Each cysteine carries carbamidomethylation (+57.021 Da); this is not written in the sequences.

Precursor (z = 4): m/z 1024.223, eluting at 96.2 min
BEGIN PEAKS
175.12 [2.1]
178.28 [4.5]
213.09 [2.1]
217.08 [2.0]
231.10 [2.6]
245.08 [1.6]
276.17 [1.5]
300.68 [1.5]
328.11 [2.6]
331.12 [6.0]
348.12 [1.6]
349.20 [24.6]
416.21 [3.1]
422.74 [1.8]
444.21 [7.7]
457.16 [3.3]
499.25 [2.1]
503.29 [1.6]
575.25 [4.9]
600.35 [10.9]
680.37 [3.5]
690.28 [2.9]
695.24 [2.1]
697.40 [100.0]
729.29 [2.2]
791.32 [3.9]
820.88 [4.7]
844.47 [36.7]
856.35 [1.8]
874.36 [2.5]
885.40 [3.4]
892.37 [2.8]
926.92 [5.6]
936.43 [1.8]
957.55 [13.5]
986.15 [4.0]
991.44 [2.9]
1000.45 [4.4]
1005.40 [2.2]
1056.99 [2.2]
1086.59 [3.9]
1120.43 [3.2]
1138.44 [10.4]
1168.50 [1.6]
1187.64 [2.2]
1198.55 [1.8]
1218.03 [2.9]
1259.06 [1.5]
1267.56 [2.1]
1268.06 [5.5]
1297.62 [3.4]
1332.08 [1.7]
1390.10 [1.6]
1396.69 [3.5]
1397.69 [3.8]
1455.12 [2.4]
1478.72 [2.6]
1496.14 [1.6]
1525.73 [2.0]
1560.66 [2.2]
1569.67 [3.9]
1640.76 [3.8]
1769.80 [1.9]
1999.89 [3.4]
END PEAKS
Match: SENLMDTTMDPPSSMNDALREVVEDETELFPPNLTR [99%]
Modified residues: none | Chemical formula: C171H273N45O65S3 | Monoisotopic mass: 4092.8602 Da | Explained intensity: 79% | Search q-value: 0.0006 | From protein: DNA replication licensing factor MCM7 (MCM7, P38132) | Residues: 163-198 | Protein's organism: Saccharomyces cerevisiae | Residues the ladder does not order: S1-E2, M9-D10, P11-E21, D25-E26, N33-L34
Identified fragments: 175.12 = y1; 213.09 = int DP; 217.08 = b2; 231.10 = int ET; 245.08 = int ED; 276.17 = y2; 300.68 = y5^2; 331.12 = b3; 348.12 = int MDT; 349.20 = y6^2; 416.21 = a4; 422.74 = y7^2; 444.21 = b4; 503.29 = y4; 575.25 = b5; 600.35 = y5; 680.37 = y6-NH3; 690.28 = b6; 697.40 = y6; 791.32 = b7; 844.47 = y7; 874.36 = b8-H2O; 892.37 = b8; 957.55 = y8; 986.15 = y26^3; 1005.40 = b9-H2O; 1086.59 = y9; 1120.43 = b10-H2O; 1138.44 = b10; 1168.50 = b21^2; 1187.64 = y10; 1218.03 = b22^2; 1259.06 = b23-NH3^2; 1267.56 = b23^2; 1268.06 = b23^2 isotope; 1332.08 = b24^2; 1478.72 = y26^2; 1496.14 = b27-NH3^2; 1560.66 = b28-NH3^2

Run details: The biological material was derived from Saccharomyces cerevisiae. Proteins were subjected to digestion with trypsin. MS/MS acquired on Orbitrap Fusion Lumos.